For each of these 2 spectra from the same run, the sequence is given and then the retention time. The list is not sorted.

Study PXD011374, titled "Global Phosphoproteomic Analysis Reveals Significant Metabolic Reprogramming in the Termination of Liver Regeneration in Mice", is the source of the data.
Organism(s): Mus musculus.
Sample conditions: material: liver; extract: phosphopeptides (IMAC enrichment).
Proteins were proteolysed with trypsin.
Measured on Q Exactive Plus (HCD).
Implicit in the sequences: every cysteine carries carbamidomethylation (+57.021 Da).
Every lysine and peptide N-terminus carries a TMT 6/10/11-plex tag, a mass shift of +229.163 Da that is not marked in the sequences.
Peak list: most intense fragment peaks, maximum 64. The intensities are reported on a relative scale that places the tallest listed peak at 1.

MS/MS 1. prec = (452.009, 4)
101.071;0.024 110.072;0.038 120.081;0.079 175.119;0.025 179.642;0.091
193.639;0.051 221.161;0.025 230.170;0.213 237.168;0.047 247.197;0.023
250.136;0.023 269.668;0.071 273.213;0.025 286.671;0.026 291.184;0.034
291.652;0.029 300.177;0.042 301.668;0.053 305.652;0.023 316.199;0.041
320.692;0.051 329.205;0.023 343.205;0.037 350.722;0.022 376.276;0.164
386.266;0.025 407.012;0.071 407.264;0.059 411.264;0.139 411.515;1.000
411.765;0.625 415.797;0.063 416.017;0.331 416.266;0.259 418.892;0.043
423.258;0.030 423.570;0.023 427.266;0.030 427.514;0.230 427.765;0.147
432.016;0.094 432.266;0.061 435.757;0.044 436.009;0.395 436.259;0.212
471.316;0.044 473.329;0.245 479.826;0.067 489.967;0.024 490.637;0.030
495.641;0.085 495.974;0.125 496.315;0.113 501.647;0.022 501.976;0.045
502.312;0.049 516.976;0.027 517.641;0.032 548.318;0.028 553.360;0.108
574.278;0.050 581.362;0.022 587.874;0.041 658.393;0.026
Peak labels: 376.276 = y1 +K | 473.329 = y2 +P | 237.168 = y2^2 | 415.797 = y3^2 +K | 479.826 = y4^2 +Q | 553.360 = y5^2 +F | 193.639 = b1^2 +R | 471.316 = y4-17^2 | 587.874 = y6-98^2 | 301.668 = b3-98^2 | 427.514 = precursor-98^4 | 436.009 = precursor-64^4 | 101.071 = imm(Q) | 120.081 = imm(F) | 230.170 = tag ion | 427.765 = precursor-98^4 13C | 436.259 = precursor-64^4 13C
Proposed sequence: RM(ox)S(ph)FQKPK
Match probability: 99%
Elution time: 32.1 minutes

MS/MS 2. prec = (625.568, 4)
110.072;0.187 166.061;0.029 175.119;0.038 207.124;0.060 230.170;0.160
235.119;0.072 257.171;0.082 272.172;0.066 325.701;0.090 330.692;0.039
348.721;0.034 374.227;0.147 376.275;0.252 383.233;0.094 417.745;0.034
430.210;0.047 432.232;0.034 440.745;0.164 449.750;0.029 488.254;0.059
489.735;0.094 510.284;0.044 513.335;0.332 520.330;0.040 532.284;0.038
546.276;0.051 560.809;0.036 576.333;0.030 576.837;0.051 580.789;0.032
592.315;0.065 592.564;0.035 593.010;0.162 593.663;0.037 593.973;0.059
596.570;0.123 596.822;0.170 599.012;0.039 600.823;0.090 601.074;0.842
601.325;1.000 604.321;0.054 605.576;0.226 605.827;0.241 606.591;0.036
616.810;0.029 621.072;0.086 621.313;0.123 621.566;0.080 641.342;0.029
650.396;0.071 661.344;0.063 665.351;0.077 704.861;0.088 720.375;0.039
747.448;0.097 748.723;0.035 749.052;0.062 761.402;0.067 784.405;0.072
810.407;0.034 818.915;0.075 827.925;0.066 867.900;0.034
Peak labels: 376.275 = y1 +K | 513.335 = y2 +H | 257.171 = y2^2 | 650.396 = y3 +H | 325.701 = y3^2 | 747.448 = y4 +P | 374.227 = y4^2 | 417.745 = y5^2 +S | 510.284 = y7^2 +GQ | 560.809 = y8^2 +T | 604.321 = y9^2 +S | 661.344 = y10^2 +N | 704.861 = y11^2 +S | 761.402 = y12^2 +L | 818.915 = y13^2 +D | 348.721 = b4^2 | 489.735 = b6^2 +S(ph)D | 546.276 = b7^2 +L | 810.407 = y13-17^2 | 383.233 = b5-98^2 | 440.745 = b6-98^2 | 580.789 = b8-18^2 | 641.342 = b10-98^2 | 720.375 = b12-98^2 | 784.405 = b13-98^2 | 827.925 = b14-98^2 | 867.900 = b14-18^2 | 601.074 = precursor-98^4 | 621.072 = precursor-18^4 | 621.313 = precursor-17^4 | 207.124 = int PH-28 | 235.119 = int PH | 110.072 = imm(H) | 230.170 = tag ion | 601.325 = precursor-98^4 13C | 621.566 = precursor-17^4 13C
Proposed sequence: VRPNS(ph)DLSNSTGQSPHHK
Match probability: 99%
Elution time: 27.0 minutes